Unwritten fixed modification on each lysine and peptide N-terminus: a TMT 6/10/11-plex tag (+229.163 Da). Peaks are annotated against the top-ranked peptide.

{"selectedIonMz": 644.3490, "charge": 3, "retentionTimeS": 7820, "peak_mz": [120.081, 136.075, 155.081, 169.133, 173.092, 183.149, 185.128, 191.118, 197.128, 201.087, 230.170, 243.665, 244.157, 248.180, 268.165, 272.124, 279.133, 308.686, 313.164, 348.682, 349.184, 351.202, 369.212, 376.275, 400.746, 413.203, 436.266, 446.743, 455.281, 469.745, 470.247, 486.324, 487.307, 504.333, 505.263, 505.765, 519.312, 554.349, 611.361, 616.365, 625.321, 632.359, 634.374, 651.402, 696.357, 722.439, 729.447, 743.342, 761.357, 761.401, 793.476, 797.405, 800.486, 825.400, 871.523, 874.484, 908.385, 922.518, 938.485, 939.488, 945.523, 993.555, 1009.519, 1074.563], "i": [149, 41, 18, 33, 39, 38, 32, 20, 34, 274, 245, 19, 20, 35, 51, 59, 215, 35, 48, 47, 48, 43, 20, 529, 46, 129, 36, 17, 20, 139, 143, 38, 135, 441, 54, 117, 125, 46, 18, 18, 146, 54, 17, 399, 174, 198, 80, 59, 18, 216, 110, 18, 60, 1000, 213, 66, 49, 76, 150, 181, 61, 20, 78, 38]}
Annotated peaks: 376.275 y1, 504.333 y2, 651.402 y3, 722.439 y4, 793.476 y5, 922.518 y6, 993.555 y7, 625.321 b3, 696.357 b4, 825.400 b5, 938.485 b6, 1009.519 b7, 486.324 y2-H2O, 487.307 y2-NH3, 244.157 y2-NH3 2+, 634.374 y3-NH3, 632.359 b4-CH4SO, 761.401 b5-CH4SO, 874.484 b6-CH4SO, 945.523 b7-CH4SO, 1074.563 b8-CH4SO, 797.405 a5, 173.092 AE-CO internal, 185.128 IA internal, 201.087 AE internal, 272.124 AEA internal, 120.081 F immonium, 230.170 intact tag
Shortlist:
- M(+15.99)TFAEIAEAAFQK (confidence 99%)
Modifications: oxidation on M1; Molecular formula: C82[13C]8H141N17[15N]2O25S; Share of listed intensity explained: 67%; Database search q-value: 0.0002; Species: Drosophila melanogaster; Neutral mass: 1930.025 Da; Residues the ladder does not order: M1-F3

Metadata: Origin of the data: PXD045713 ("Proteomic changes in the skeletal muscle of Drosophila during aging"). The sample under study is from Drosophila melanogaster. Experimental condition: run type: fraction series; strain: w1118; material: thorax (skeletal muscle), male; mixed conditions: age 1 week and 8 weeks; fraction: 9. The protein sample was treated with trypsin for digestion. Measured on Orbitrap Fusion (HCD).